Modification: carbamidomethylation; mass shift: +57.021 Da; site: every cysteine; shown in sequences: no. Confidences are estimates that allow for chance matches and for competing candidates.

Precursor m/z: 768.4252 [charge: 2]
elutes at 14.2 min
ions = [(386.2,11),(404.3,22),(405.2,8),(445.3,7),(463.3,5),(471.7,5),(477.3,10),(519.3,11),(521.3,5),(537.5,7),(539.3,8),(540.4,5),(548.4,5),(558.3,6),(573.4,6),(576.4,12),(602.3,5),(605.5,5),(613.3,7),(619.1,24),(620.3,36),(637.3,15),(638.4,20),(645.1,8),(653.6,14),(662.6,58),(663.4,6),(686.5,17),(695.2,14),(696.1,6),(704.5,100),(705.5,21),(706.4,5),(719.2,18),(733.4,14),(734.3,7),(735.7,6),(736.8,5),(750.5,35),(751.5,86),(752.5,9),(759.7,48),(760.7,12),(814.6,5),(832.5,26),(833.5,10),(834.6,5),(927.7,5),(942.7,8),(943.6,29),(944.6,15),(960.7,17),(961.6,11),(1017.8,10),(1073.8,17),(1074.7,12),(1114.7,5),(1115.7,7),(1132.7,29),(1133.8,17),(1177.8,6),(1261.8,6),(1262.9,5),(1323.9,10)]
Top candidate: VLSYIQKGKDEGAK (prob. 0.99)
Modified residues: none | Formula: C68H114N18O22 | Calculated monoisotopic mass: 1534.8355 Da | Error: +0.2 ppm | Matched intensity: 59% | Cleavages seen: 8 of 13 | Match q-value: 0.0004 | Protein match: Putative aldehyde dehydrogenase DhaS (dhaS, O34660) | Protein positions: 351-364 | Taxon: Bacillus subtilis | Order taken from the database: Q6-K9, G12-K14
Interpreted peaks: y7 or b6 704.5, y12^2+ 662.6, precursor-18^2+ 759.7, b10 1132.7, y9-17 943.6, y8 or b7 832.5, y11^2+ 619.1, y4 404.3, y13^2+ 719.2, y10 1073.8, b10 isotope 1133.8, b6-18 or y7-18 686.5, y9 960.7, y9-17 isotope 944.6, b5 576.4, y10 isotope 1074.7, y4-18 386.2, y5 519.3, y9 isotope 961.6, y12 1323.9, b9 1017.8, y4 isotope 405.2, y9-18 942.7, y10^2+ 537.5, b4-18 445.3, b10-17 1115.7, b5-18 558.3, b11 1261.8, b10-18 1114.7, b4 463.3, b11 isotope 1262.9, a5 548.4

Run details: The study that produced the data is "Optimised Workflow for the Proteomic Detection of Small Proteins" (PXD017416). Organism: Bacillus subtilis subsp. subtilis str. 168. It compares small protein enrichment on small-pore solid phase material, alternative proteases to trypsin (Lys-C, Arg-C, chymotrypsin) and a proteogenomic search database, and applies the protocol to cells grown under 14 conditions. Protease for the digest: trypsin. Fragmentation technique: CID. Expect fragment mass errors of up to 0.5 m/z.